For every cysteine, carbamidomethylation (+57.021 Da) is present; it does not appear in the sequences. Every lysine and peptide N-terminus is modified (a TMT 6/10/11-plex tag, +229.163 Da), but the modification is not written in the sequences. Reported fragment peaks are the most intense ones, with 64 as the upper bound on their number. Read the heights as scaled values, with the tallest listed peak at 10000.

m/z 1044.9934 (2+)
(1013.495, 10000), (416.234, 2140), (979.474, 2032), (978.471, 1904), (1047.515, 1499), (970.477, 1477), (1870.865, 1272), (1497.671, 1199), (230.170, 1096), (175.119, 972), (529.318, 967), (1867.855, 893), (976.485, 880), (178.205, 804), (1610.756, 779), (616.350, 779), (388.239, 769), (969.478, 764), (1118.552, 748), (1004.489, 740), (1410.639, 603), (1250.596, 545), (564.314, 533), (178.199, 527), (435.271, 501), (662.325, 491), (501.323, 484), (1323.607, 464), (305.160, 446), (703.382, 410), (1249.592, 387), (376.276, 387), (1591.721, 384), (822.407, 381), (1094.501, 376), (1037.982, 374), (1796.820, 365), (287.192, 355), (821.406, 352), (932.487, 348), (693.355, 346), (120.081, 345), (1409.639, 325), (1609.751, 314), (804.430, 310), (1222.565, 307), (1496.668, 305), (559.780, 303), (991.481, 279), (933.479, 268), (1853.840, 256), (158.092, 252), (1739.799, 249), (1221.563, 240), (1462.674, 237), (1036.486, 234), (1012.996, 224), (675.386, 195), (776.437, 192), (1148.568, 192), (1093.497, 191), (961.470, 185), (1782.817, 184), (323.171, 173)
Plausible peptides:
* GEISSTQDAMM(ox)EEIFR (confidence 90%)
* GEISSTQDAM(ox)MEEIFR (confidence 5%)
The doubt is over which residue is modified.
PTMs: oxidation on M11 | Molecular formula: C84[13C]4H142N21[15N]O32S2 | Calculated monoisotopic mass: 2087.9706 Da | Error: +0.8 ppm | Cleavages seen: 14 of 15 | Organism: Mus musculus
Marked peaks (first sequence):
  175.119 y1
  435.271 y3
  564.314 y4
  693.355 y5
  287.192 b1
  416.234 b2
  529.318 b3
  616.350 b4
  703.382 b5
  804.430 b6
  932.487 b7
  1047.515 b8
  1118.552 b9
  1249.592 b10
  158.092 y1-NH3
  305.160 y2-NH3
  978.471 y8-CH4SO
  1093.497 y9-CH4SO
  1221.563 y10-CH4SO
  1409.639 y12-CH4SO
  1496.668 y13-CH4SO
  1609.751 y14-CH4SO
  388.239 a2
  501.323 a3
  675.386 a5
  776.437 a6
  1012.996 precursor-CH4SO^2+
  1036.486 precursor-NH3^2+
  120.081 imm(F)
  230.170 intact tag
  979.474 y8-CH4SO M+1
  1222.565 y10-CH4SO M+1
  1250.596 b10 M+1

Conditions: Source species: Mus musculus. The sample: run type: fraction series; material: liver; genotype: Hlcs floxed; time: 24 h fasted; tmt mix: eGFP-injected control and iCre-injected Hlcs liver knockout; fraction: 23. Digestion: trypsin. The instrument was Orbitrap Fusion Lumos, and the fragmentation method was HCD.